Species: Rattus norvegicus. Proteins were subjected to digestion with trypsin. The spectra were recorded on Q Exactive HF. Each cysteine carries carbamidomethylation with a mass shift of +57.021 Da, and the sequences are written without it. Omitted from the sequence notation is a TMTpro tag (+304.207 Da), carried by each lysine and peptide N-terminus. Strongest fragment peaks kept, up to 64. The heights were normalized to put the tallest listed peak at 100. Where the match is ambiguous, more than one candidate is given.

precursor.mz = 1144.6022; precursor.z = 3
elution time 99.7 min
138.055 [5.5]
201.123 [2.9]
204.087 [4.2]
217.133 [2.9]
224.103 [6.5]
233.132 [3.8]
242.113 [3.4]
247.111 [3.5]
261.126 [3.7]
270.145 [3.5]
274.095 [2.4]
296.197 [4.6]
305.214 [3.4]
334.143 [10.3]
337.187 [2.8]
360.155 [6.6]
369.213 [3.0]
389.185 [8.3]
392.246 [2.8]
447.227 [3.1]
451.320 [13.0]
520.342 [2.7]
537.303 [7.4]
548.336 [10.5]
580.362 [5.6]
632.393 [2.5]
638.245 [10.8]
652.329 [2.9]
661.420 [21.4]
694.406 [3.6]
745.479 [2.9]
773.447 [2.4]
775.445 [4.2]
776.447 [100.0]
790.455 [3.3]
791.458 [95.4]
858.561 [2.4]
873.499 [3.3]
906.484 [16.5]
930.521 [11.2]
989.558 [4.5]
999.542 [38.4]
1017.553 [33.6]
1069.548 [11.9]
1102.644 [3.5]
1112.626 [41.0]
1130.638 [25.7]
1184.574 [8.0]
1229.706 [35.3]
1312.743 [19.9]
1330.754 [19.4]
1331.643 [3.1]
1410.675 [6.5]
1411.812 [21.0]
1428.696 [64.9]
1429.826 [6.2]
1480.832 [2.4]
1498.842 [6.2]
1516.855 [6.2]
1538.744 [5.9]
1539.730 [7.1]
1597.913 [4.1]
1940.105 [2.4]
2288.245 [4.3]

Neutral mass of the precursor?
3430.785 Da, calculated as (m/z − 1.00728) × 3.

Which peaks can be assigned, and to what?
| m/z | ion |
|---|---|
| 201.123 | int SI |
| 224.103 | int PGS-H2O |
| 233.132 | int M(+15.99)L-CO |
| 242.113 | int PGS |
| 247.111 | int VM(+15.99) |
| 261.126 | int M(+15.99)L |
| 305.214 | intact tag |
| 334.143 | int SVM(+15.99) |
| 360.155 | int PFD |
| 389.185 | int M(+15.99)LQ |
| 392.246 | b1 |
| 447.227 | int SVM(+15.99)L |
| 451.320 | y1 |
| 520.342 | a3 |
| 548.336 | b3 |
| 580.362 | y2 |
| 638.245 | int PFDYD |
| 661.420 | b4 |
| 694.406 | y3 |
| 773.447 | y4-H2O |
| 776.447 | b5 |
| 791.458 | y4 |
| 873.499 | b6 |
| 906.484 | y5 |
| 930.521 | b7 |
| 989.558 | a8 |
| 999.542 | b8-H2O |
| 1017.553 | b8 |
| 1069.548 | y6 |
| 1102.644 | a9 |
| 1112.626 | b9-H2O |
| 1130.638 | b9 |
| 1184.574 | y7 |
| 1229.706 | b10 |
| 1312.743 | b11-H2O |
| 1330.754 | b11 |
| 1331.643 | y8 |
| 1410.675 | y9-H2O |
| 1411.812 | b12-H2O |
| 1428.696 | y9 |
| 1429.826 | b12 |
| 1498.842 | b13-H2O |
| 1516.855 | b13 |
| 1538.744 | y10-H2O |
| 1539.730 | y10-NH3 |
| 1597.913 | b14-H2O |
| 1940.105 | b17-CH4SO |

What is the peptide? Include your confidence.
SGVIDPGSIVTVSVM(+15.99)LQPFDYDPNEK
Est. probability: 99%
Alternative assignments: none

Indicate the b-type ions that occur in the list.
b1, b3, b4, b5, b6, b7, b8, b9, b10, b11, b12 and b13.

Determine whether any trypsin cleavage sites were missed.
It has none.

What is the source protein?
Vesicle-associated membrane protein-associated protein A (Vapa, Q9Z270), residues 65 to 90.